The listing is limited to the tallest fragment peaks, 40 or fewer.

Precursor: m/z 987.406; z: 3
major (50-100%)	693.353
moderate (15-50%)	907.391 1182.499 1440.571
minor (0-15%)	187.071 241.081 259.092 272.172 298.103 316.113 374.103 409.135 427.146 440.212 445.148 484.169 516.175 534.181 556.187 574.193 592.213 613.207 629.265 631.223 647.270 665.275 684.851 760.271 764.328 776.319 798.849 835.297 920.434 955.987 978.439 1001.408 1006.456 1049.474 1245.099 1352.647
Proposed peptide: EDM[Oxidation]AALEKDYEEVGVDSVEGEGEEEGE
How sure: good
Modified residues: oxidation on M3 | Chemical formula: C120H182N28O57S | Monoisotopic mass: 2959.1924 Da | Matched intensity: 39% | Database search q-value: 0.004 | Peptide ends: one end was not made by the enzyme | Stretches of unproven order: E1-A5, K8-Y10, V13-G14, V15-E19, G20-G22, E23-E27
Labelled peaks: 592.213 (y5); 835.297 (y8); 534.181 (b5); 647.270 (b6); 776.319 (b7); 1182.499 (b10); 1440.571 (b12); 798.849 (b14++); 187.071 (y2-H2O); 316.113 (y3-H2O); 445.148 (y4-H2O); 574.193 (y5-H2O); 631.223 (y6-H2O); 760.271 (y7-H2O); 374.103 (b3-H2O); 516.175 (b5-H2O); 629.265 (b6-H2O); 1001.408 (b9-H2O)

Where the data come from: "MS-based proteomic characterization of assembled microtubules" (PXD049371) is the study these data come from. This one is from Bos taurus. Digestion: trypsin. Spectrometer: Q Exactive HF.